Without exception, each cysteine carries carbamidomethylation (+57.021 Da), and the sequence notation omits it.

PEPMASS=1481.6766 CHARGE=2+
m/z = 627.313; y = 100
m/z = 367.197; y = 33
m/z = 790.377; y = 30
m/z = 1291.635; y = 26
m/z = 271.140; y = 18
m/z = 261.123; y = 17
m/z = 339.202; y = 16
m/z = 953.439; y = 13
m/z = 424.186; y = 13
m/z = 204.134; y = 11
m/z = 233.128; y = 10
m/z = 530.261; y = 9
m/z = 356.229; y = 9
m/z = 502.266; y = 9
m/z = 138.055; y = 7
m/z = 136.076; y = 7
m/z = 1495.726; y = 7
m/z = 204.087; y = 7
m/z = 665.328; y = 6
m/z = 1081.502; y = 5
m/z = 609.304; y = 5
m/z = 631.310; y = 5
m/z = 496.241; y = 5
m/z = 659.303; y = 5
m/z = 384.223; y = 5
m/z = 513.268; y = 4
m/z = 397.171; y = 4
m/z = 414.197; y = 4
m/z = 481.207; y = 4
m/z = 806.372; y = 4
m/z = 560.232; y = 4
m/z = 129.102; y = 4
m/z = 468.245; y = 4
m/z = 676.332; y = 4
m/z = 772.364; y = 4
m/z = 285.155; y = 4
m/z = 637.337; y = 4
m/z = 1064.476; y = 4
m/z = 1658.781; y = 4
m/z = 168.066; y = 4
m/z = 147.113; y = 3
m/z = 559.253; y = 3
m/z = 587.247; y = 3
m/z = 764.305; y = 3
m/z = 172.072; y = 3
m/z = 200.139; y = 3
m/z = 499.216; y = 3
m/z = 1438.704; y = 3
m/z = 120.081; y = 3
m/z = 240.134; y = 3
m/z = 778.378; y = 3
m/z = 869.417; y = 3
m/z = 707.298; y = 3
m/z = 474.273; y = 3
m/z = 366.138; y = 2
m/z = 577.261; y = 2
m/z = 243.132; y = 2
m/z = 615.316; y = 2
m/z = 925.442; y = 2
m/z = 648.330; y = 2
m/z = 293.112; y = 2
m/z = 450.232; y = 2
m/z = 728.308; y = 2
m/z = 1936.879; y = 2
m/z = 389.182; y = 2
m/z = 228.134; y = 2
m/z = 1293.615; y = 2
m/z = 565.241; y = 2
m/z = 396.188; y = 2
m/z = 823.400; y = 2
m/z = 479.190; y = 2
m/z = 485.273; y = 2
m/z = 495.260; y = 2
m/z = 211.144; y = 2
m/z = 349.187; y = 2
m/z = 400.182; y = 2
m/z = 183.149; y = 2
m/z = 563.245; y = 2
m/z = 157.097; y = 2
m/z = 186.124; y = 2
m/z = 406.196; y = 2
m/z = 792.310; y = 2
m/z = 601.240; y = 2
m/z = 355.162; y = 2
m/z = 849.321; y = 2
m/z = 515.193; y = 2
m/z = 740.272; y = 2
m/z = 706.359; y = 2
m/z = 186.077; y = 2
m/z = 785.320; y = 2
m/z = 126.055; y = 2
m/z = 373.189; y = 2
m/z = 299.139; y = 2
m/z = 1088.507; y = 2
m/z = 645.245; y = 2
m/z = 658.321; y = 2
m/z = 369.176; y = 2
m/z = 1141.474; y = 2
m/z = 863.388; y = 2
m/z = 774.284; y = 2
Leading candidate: VGNIEYFGM[Oxidation]GGYYGFPLQYYPYYGK
Probability correct: 99%
Theoretical neutral mass: 2961.3360 Da
Mass error: +0.9 ppm
Share of listed intensity explained: 76%
Cleavages seen: 18 of 24
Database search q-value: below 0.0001
Measured neutral mass: 2961.339 Da
Stretches of unproven order: V1-G2, G8-Y12, P16-L17
Labelled peaks:
* 147.11 = y1
* 204.13 = y2
* 367.20 = y3
* 530.26 = y4
* 627.31 = y5
* 790.38 = y6
* 953.44 = y7
* 1081.50 = y8
* 1291.64 = y10
* 1438.70 = y11
* 1495.73 = y12
* 1658.78 = y13
* 157.10 = b2
* 271.14 = b3
* 384.22 = b4
* 513.27 = b5
* 676.33 = b6
* 823.40 = b7
* 186.12 = y2-H2O
* 349.19 = y3-H2O
* 1064.48 = y8-NH3
* 495.26 = b5-H2O
* 496.24 = b5-NH3
* 658.32 = b6-H2O
* 659.30 = b6-NH3
* 806.37 = b7-NH3
* 863.39 = b8-NH3
* 129.10 = a2
* 356.23 = a4
* 485.27 = a5
* 172.07 = internal GN
* 183.15 = internal PL-CO
* 200.14 = internal NI-CO
* 211.14 = internal PL
* 228.13 = internal NI
* 233.13 = internal YP-CO
* 243.13 = internal IE
* 261.12 = internal YP
* 285.16 = internal GNI
* 293.11 = internal EY
* 339.20 = internal PLQ
* 406.20 = internal IEY
* 414.20 = internal GNIE
* 424.19 = internal YYP
* 481.21 = internal PYYG
* 502.27 = internal PLQY
* 515.19 = internal YFGM[Oxidation]
* 587.25 = internal YYPY
* 665.33 = internal PLQYY
* 120.08 = Imm-F
* 136.08 = Imm-Y

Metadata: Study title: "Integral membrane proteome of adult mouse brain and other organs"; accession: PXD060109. Taxonomy: Mus musculus. Experimental condition: genotype: wild type; material: kidney; extract: integral membrane fraction (carbonate-extracted); time: adult. The digest was prepared with trypsin.